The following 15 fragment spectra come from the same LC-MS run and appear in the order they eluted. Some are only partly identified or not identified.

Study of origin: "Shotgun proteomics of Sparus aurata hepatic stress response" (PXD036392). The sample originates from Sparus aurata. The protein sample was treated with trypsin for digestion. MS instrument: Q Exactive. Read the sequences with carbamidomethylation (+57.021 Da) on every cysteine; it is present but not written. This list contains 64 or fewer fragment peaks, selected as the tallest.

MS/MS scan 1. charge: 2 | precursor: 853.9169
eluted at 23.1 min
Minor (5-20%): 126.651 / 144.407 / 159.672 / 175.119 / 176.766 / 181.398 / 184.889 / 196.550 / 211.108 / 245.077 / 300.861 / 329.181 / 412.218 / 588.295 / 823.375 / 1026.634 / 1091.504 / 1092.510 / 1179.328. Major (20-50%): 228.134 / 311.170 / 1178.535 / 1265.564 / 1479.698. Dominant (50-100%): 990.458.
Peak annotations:
y10	990.458
y13	1265.564
b2	228.134
b3-H2O	311.170
y12	1178.535
y15	1479.698
b3	329.181
y11 iso1	1092.510
y11	1091.504
y1	175.119
b2-NH3	211.108
Rank 1: VQTLSSTPASNSNSASR, probability 90%
Observed mass: 1705.819 Da
Residues the ladder does not order: V1-Q2, P8-S16

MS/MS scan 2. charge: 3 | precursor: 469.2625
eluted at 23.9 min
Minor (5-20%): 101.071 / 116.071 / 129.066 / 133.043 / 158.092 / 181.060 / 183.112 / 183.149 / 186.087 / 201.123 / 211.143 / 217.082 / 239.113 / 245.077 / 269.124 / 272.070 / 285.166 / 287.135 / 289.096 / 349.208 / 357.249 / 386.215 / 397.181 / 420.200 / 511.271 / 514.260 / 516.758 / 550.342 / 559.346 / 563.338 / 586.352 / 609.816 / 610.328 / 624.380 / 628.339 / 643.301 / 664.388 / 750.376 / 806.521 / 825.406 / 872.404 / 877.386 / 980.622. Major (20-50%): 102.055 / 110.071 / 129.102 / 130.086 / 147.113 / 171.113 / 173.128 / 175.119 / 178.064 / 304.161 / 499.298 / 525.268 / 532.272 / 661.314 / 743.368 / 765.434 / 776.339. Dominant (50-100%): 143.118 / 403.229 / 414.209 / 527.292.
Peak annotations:
Imm-H	110.071
y1-H2O	129.102
y1-NH3	130.086
y1	147.113
b9++	525.268
a1	133.043
y3	357.249
y9	980.622
y10-H2O++	550.342
y10++	559.346
b9-NH3++	516.758
b7++	420.200
b2	289.096
b2-NH3	272.070
Imm-Q	101.071
Rank 1: CQHTVGRPLPLK, probability 90%
Observed mass: 1404.766 Da
Residues the ladder does not order: C1-Q2, T4-R7, P8-L9, P10-L11
Probably mixed in: RAGELTDEEVER/3 at m/z 468.56, with y1 175.119, b3 285.166, y2 304.161, y3 403.229, b4 414.209, b5 527.292, y4 532.272, b6 628.339, y5 661.314, b7 743.368, y6 776.339, b8 872.404, y7 877.386

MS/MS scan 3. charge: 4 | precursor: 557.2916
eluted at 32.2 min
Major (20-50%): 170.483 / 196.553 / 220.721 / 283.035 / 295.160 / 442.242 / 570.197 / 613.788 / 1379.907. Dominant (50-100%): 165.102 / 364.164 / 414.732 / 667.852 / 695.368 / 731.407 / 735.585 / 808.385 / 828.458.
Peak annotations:
y7	731.407
y8	828.458
y8++	414.732
Rank 1: RPSGQM(+15.99)RPDQTKPPVFGPSK, probability 60%; or something unlisted, probability 40%
Observed mass: 2225.137 Da

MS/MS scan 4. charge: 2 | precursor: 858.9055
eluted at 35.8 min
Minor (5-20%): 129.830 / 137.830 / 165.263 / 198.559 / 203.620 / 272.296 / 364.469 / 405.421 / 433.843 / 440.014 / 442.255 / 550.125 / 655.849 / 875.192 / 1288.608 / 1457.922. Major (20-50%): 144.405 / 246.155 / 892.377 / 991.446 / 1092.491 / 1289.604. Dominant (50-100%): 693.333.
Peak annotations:
y14++	693.333
y10	991.446
y9	892.377
y2	246.155
y13 iso1	1289.604
y11	1092.491
y13	1288.608
Rank 1: TETPPVTVGSGSENDAR, probability 90%
Observed mass: 1715.796 Da
Residues the ladder does not order: T1-T3, P5-V6, G9-D15, A16-R17

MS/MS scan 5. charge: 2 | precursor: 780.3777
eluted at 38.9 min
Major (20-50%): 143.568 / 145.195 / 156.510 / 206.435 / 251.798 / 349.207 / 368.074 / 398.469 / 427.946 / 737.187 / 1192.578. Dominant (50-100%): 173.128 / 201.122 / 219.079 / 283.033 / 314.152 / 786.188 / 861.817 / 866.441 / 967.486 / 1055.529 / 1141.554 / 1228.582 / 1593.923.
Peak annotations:
y12	1228.582
b3-H2O	314.152
y9	967.486
y11	1141.554
b2	219.079
y8	866.441
y3	349.207
Rank 1: MSLSSSTSETTVTTK, probability 90%
Observed mass: 1558.741 Da
Residues the ladder does not order: M1-S2, S8-V12, T13-K15

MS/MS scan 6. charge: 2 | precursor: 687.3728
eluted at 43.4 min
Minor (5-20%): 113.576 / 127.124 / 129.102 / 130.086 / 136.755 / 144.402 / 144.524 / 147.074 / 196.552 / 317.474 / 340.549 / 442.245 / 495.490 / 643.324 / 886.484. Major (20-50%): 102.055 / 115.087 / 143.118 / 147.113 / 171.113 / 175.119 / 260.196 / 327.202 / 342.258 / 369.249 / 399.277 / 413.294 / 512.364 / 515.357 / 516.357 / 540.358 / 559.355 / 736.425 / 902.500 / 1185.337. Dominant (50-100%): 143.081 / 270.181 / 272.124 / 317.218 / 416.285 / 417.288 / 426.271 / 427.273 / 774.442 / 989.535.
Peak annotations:
y7	774.442
y9	989.535
b2	143.081
b3	272.124
y1	175.119
a2	115.087
y5	559.355
y8	902.500
Imm-E	102.055
Rank 1: AAELSQSQGTIIR, probability 99%
Observed mass: 1372.731 Da
Residues the ladder does not order: S7-Q8, G9-I12

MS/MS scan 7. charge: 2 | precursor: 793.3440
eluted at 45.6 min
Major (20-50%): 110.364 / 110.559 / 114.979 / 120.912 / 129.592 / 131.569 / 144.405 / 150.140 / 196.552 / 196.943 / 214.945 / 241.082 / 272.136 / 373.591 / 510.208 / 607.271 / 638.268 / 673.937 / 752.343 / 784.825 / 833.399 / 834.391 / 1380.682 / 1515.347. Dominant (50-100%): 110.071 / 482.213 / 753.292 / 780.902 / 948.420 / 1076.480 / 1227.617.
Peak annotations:
y8	948.420
Imm-H	110.071
a4	482.213
y9	1076.480
b6	753.292
b4	510.208
y10++	607.271
y7	833.399
precursor-NH3++	784.825
b5	638.268
y2-NH3	272.136
Rank 1: (-17.03)-QNFHQDCEAAINR, probability 90%
Observed mass: 1584.673 Da
Residues the ladder does not order: Q1-F3, C7-R13

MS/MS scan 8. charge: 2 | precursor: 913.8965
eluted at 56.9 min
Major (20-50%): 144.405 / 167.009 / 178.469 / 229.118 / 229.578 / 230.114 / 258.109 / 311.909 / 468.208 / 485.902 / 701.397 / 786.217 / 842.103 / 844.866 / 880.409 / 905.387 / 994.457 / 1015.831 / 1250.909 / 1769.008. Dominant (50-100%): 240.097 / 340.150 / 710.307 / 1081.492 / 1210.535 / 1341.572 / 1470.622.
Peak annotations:
y9	1081.492
y11	1341.572
y12	1470.622
y10	1210.535
y5	710.307
b2-H2O	240.097
b3-NH3	340.150
b4-H2O	468.208
b2	258.109
y8	994.457
EV internal	229.118
y7	880.409
a2	230.114
precursor-NH3++	905.387
Rank 1: QEVEMESNGLYQEDR, probability 99%
Observed mass: 1825.778 Da
Residues the ladder does not order: Q1-E2, G9-L10, Y11-R15

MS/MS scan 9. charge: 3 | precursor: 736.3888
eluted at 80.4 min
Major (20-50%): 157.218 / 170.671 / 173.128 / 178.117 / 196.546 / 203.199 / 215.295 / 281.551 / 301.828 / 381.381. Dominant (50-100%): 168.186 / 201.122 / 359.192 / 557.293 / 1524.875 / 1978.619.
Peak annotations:
b4	359.192
b2	201.122
y5	557.293
a2	173.128
Rank 1: TVGTPIPAVPGSTNTGTVPTPDK, probability 60%; or something unlisted, probability 40%
Observed mass: 2206.145 Da

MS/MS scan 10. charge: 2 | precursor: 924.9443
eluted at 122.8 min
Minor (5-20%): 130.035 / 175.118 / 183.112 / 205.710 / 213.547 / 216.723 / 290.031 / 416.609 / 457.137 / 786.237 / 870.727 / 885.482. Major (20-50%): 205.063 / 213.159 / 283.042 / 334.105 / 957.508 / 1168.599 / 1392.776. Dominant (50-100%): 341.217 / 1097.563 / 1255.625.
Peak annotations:
y9	1097.563
y11	1255.625
y10	1168.599
b2	205.063
b3	334.105
y7	885.482
y1	175.118
Rank 1: GM(+15.99)EFLSAPDTYYVALR, probability 90%
Observed mass: 1847.874 Da
Residues the ladder does not order: G1-M2, F4-L5, P8-D9, T10-L15

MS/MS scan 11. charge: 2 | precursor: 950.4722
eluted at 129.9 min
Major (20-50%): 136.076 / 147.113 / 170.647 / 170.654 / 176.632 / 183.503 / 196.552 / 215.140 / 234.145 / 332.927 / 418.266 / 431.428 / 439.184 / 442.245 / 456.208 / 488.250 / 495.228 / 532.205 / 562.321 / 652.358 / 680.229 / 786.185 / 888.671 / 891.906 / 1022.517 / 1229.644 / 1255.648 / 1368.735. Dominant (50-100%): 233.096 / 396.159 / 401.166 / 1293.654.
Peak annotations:
b4	401.166
y12	1255.648
y2	234.145
y13	1368.735
Imm-Y	136.076
b5	532.205
y1	147.113
y4	418.266
Rank 1: DDLGMITSSQSLAYAISK, probability 90%
Observed mass: 1898.930 Da
Residues the ladder does not order: D1-G4, T7-Y14, A15-I16

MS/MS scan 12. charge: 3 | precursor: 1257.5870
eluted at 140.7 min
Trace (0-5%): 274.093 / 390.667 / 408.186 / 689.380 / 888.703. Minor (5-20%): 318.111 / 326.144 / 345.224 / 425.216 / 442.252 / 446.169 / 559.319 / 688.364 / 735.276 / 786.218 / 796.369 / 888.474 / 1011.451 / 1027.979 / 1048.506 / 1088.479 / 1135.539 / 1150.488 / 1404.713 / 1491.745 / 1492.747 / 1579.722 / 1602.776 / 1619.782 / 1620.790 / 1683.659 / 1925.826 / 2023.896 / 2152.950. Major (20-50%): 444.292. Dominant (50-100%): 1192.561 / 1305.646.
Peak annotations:
y11	1192.561
y12	1305.646
y4	444.292
y10	1135.539
y13	1404.713
y5	559.319
y14 iso1	1492.747
y9	1048.506
y3	345.224
y8	888.474
b9	1011.451
y14	1491.745
b4	446.169
b3	318.111
y15-NH3	1602.776
y6	688.364
b18	2023.896
Rank 1: DMAQLSEVHPGNYGFYDVQQSVIGSCSLEDVAVR, probability 90%
Observed mass: 3769.739 Da
Residues the ladder does not order: D1-A3, L5-H9, P10-V18, S27-L28, A32-R34

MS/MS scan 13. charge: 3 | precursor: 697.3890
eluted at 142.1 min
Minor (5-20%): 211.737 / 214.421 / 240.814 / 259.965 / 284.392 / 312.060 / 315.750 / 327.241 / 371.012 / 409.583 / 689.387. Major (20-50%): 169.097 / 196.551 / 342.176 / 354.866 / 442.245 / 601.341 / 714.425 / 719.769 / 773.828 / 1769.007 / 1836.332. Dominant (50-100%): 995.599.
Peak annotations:
y9	995.599
y6	714.425
y5	601.341
Rank 1: QAIQQNPAMLPALLQQLGR, probability 60%; or something unlisted, probability 40%
Observed mass: 2089.145 Da

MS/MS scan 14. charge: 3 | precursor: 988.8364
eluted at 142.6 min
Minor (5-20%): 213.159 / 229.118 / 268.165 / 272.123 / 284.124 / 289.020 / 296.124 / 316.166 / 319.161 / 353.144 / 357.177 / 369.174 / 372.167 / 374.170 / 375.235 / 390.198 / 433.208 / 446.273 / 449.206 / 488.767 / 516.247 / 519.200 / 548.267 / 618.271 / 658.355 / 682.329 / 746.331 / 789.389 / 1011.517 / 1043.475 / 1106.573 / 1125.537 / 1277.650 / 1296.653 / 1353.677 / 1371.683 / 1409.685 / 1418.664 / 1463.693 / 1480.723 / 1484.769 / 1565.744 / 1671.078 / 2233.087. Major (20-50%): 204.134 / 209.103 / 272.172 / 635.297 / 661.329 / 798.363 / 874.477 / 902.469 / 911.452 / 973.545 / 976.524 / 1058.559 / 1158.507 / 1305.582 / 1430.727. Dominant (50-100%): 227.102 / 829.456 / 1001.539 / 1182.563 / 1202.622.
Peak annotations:
b8	1001.539
y12	1182.563
PE internal	227.102
y7	635.297
y8	798.363
b9	1058.559
b7	902.469
y9	911.452
b5	661.329
a7	874.477
a8	973.545
y2	204.134
b12	1371.683
y6	548.267
b6	789.389
GPE internal	284.124
y15	1480.723
y3	319.161
b12-H2O	1353.677
y7-NH3	618.271
b13	1484.769
y11	1125.537
y14	1409.685
y4	390.198
y15-NH3	1463.693
DQI internal	357.177
GDV internal	272.123
IV internal	213.159
Rank 1: RLFEDQIVGPESIANIGDVLYSGTADGK, probability 99%
Observed mass: 2963.487 Da
Residues the ladder does not order: R1-D5, P10-S12, N15-I16, D18-V19, G23-T24, G27-K28
Probably mixed in: AHYM(+15.99)VQPLAYHTPDCNCQGFIDLPEFPFALEPR/4 at m/z 988.21, with b2 209.103, y2 272.172, b3 372.167, b4 519.200, b6 746.331, y7 829.456, y8 976.524, y10 1202.622, y12 1430.727

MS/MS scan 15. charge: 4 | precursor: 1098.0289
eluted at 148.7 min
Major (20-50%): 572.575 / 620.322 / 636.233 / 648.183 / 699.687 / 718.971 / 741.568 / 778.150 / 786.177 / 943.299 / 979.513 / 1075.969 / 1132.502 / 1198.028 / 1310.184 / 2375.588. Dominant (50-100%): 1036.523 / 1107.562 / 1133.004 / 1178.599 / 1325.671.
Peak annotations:
y10	1036.523
b19++ iso1	1133.004
y13	1325.671
y12	1178.599
y11	1107.562
b20++	1198.028
b18++	1075.969
b19++	1132.502
y9	979.513
Rank 1: KQNLEESEVTNSYFHDDNLMETVLNLFAAGTDTTATTLR, probability 60%; or something unlisted, probability 40%
Observed mass: 4388.086 Da